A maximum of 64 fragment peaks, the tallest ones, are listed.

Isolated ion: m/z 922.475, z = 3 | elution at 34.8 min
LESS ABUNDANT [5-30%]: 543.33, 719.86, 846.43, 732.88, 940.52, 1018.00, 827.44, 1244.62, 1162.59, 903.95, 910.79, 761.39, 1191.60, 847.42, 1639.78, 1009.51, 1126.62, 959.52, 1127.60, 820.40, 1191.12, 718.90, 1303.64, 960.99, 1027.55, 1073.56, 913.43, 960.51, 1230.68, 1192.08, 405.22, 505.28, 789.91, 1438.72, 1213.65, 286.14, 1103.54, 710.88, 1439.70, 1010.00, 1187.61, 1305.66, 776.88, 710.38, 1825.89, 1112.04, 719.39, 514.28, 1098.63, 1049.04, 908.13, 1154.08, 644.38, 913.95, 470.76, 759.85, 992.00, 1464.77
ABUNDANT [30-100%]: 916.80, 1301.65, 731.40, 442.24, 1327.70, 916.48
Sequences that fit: {"RAVDVGASAISVSNHGGNNLDSTPASIR": "very likely, 90%"}
Elemental formula: C113H189N39O42; Theoretical neutral mass: 2764.3852 Da; Intensity explained: 81%; Backbone bonds with an ion: 17 of 27; Precursor neutral mass: 2764.403 Da
Ion assignments:
ion	m/z
internal AVD	286.14
b_9-18(2+)	405.22
b_4	442.24
b_10(2+)	470.76
b_11-18(2+)	505.28
b_11(2+)	514.28
y_5	543.33
y_6	644.38
y_14(2+)	719.86
y_7	731.40
b_15(2+)	732.88
b_16(2+)	761.39
y_15(2+)	776.88
b_17(2+)	789.91
y_16(2+)	820.40
b_9	827.44
y_8	846.43
b_19(2+)	903.95
y_18(2+)	913.43
precursor-18(3+)	916.48
precursor-17(3+)	916.80
b_10	940.52
y_9	959.52
b_20(2+)	960.51
y_19-18(2+)	960.99
b_21(2+)	1018.00
b_11	1027.55
y_21(2+)	1049.04
y_10	1073.56
a_12	1098.63
b_23-17(2+)	1103.54
b_23(2+)	1112.04
b_12	1126.62
y_24-17(2+)	1154.08
y_24(2+)	1162.59
y_11	1187.61
b_13	1213.65
y_12	1244.62
y_13	1301.65
b_14	1327.70
y_14	1438.72
b_15	1464.77
y_16	1639.78
y_18	1825.89

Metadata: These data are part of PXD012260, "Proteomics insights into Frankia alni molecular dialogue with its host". The sample analysed here came from Frankia alni ACN14a. Sample conditions: strain: ACN14a. Digestion enzyme: trypsin. The measurements were made on Q Exactive.